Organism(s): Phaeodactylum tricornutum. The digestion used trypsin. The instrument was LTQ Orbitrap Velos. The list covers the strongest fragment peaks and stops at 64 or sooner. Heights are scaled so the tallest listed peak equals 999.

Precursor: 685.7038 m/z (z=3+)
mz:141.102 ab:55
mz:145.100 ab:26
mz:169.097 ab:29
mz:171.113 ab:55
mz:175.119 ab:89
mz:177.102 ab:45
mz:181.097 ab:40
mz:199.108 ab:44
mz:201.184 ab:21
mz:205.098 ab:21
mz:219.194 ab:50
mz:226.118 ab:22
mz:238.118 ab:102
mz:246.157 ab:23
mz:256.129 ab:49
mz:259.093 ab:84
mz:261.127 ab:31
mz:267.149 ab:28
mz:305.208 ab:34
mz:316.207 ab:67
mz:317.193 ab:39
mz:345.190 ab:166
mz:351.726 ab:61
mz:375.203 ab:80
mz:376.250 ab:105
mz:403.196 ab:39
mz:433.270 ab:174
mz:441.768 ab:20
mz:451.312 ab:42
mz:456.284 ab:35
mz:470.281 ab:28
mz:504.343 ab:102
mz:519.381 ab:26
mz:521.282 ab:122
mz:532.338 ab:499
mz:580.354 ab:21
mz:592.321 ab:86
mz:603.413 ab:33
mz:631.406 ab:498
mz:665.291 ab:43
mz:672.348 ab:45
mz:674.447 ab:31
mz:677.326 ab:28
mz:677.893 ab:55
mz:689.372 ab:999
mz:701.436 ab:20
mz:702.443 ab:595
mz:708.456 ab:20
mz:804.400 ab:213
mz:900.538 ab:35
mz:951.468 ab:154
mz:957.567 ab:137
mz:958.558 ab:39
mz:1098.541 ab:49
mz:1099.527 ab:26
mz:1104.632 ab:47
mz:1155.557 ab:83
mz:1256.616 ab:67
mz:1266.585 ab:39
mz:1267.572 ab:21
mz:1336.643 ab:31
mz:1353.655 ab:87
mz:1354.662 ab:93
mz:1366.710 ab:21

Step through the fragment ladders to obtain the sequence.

Neutral mass 2054.090 Da (precursor m/z 685.7038, 3+).

From the C-terminus, the y series, with water plus one proton (19.018) as its origin:
y1 175.119: +156.101 = R
y2 246.157: +71.038 = A
y3 317.193: +71.036 = A
y5 521.282: +204.089 = possibly F + G
y6 592.321: +71.039 = A
y7 689.372: +97.051 = P
y8 804.400: +115.028 = D
y9 951.468: +147.068 = F
y10 1098.541: +147.073 = F
y11 1155.557: +57.016 = G
y12 1256.616: +101.059 = T
y13 1353.655: +97.039 = P
Delta mass, final y ion to intact peptide (MH+): 701.44 = an unresolved gap

b series, read from the N-terminus, beginning at a proton (1.007):
b1 376.250: +375.243 = A with the terminal +304.21
b2 433.270: +57.020 = G
b3 532.338: +99.068 = V
b4 631.406: +99.068 = V
b5 702.443: +71.037 = A
b7 900.538: +198.095 = possibly P + T
b8 957.567: +57.029 = G
b9 1104.632: +147.065 = F

Putting the steps together: (+304.21)-AGVVAPTGFFDPA(204.089 Da)AAR. This is not a full sequence.

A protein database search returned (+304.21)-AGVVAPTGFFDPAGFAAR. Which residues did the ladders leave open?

204.089 = GF (calculated 204.090)
The whole peptide comes to 2054.089 Da, against 2054.090 measured.

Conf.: 0.99
Labelled peaks: 141.102 internal AP-CO | 169.097 internal AP | 171.113 internal VA | 175.119 y1 | 177.102 internal GF-CO | 181.097 internal PT-H2O | 199.108 internal PT | 205.098 internal GF | 226.118 internal PAG | 238.118 internal PTG-H2O | 246.157 y2 | 256.129 internal PTG | 317.193 y3 | 345.190 y7^2 | 376.250 b1 | 403.196 internal PTGF | 433.270 b2 | 504.343 a3 | 521.282 y5 | 532.338 b3 | 592.321 y6 | 603.413 a4 | 631.406 b4 | 665.291 internal PTGFFD | 672.348 y7-NH3 | 674.447 a5 | 677.326 y13^2 | 689.372 y7 | 702.443 b5 | 804.400 y8 | 900.538 b7 | 951.468 y9 | 957.567 b8 | 1098.541 y10 | 1104.632 b9 | 1155.557 y11 | 1256.616 y12 | 1336.643 y13-NH3 | 1353.655 y13 | 1354.662 y13+i